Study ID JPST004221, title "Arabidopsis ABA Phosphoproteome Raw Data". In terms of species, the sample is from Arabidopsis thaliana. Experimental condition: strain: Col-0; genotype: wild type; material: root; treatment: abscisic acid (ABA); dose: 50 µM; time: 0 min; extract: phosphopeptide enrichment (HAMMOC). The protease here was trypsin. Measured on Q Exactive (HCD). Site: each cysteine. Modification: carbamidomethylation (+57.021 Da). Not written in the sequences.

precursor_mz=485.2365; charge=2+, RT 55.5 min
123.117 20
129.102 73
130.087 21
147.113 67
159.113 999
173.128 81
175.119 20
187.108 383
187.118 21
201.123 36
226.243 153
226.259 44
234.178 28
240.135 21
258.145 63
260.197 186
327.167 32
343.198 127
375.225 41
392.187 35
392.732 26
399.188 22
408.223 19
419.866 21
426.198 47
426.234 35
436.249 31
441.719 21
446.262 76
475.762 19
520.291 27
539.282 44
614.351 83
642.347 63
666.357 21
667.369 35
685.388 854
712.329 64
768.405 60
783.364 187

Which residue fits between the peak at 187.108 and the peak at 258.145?
Measured gap 71.037 versus residue mass 71.037: a match to alanine (A).

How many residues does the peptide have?
9 residues long.

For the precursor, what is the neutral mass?
The m/z less the proton mass (1.00728), all multiplied by 2, is 968.458 Da.

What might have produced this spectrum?
SVAS[+79.9663]VADLK (almost certain)

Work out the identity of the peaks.
129.102	y1-H2O
130.087	y1-NH3
147.113	y1
159.113	a2
187.108	b2
240.135	b3-H2O
258.145	b3
260.197	y2
327.167	b4-H3PO4
343.198	y7-H3PO4 2+
375.225	y3
392.187	y7 2+
392.732	y8-H3PO4 2+
426.234	b5-H3PO4
436.249	prec-H3PO4 2+
441.719	y8 2+
446.262	y4
614.351	y6-H3PO4
685.388	y7-H3PO4
712.329	y6
783.364	y7